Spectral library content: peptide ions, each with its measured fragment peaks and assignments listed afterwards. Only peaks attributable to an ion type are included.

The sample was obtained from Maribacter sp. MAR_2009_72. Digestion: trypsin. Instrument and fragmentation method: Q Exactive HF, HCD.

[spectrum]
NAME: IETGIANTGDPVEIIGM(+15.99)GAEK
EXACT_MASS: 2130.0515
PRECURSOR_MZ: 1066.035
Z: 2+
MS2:
  215.139 10 = a2
  243.134 25 = b2
  272.160 21 = internal TGI
  276.155 5 = y2
  288.117 6 = internal ETG
  326.172 6 = b3-H2O
  343.198 9 = internal TGIA
  344.183 7 = b3
  373.208 9 = a4
  383.192 27 = b4-H2O
  401.203 40 = b4
  404.213 19 = y4
  486.292 24 = a5
  496.277 8 = b5-H2O
  514.287 16 = b5
  544.273 25 = y6-CH4SO
  551.251 10 = y5
  557.329 7 = a6
  567.314 10 = b6-H2O
  585.325 12 = b6
  608.270 66 = y6
  657.357 16 = y7-CH4SO
  682.346 7 = b7-NH3
  721.354 38 = y7
  770.443 8 = y8-CH4SO
  782.410 6 = b8-H2O
  800.410 6 = b8
  834.439 24 = y8
  899.477 10 = y9-CH4SO
  955.442 7 = b10-NH3
  963.481 23 = y9
  972.466 7 = b10
  1095.603 43 = y11-CH4SO
  1159.602 100 = y11
  1267.652 21 = y13-CH4SO
  1274.629 13 = y12
  1331.652 40 = y13
  1368.700 13 = y14-CH4SO
  1432.701 25 = y14
  1482.738 14 = y15-CH4SO
  1529.724 9 = y15-NH3
  1546.745 28 = y15
  1553.784 20 = y16-CH4SO
  1600.749 9 = y16-NH3
  1617.782 38 = y16
Posterior probability: 0.99

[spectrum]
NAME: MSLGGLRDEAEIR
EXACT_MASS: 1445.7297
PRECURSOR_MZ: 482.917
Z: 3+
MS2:
  104.053 46 = M immonium
  173.128 14 = internal SL-CO
  175.119 36 = y1
  191.085 22 = a2
  201.068 6 = b2-H2O
  201.123 6 = internal SL
  219.079 14 = b2
  288.203 47 = y2
  314.152 4 = b3-H2O
  488.281 5 = y4
  529.779 7 = y9(2+)
  558.293 56 = y10(2+)
  614.835 57 = y11(2+)
  649.347 7 = y12-H2O(2+)
  658.351 100 = y12(2+)
  732.347 6 = y6
Posterior probability: 0.99

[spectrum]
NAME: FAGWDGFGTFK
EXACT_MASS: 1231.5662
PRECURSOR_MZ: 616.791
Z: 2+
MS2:
  120.081 100 = F immonium
  129.102 9 = y1-H2O
  130.086 2 = y1-NH3
  147.113 6 = y1
  159.092 14 = W immonium
  191.118 45 = a2
  216.115 7 = internal GW-CO
  219.113 23 = b2
  244.110 6 = internal GW
  276.135 7 = b3
  294.182 6 = y2
  359.138 2 = internal GWD
  395.230 4 = y3
  452.252 8 = y4
  470.714 2 = y8-NH3(2+)
  599.324 3 = y5
  638.331 1 = y6-H2O
  656.340 18 = y6
  753.360 2 = y7-H2O
  771.367 25 = y7
  957.456 4 = y8
  996.463 3 = y9-H2O
  1014.468 26 = y9
  1085.507 7 = y10
Posterior probability: 0.99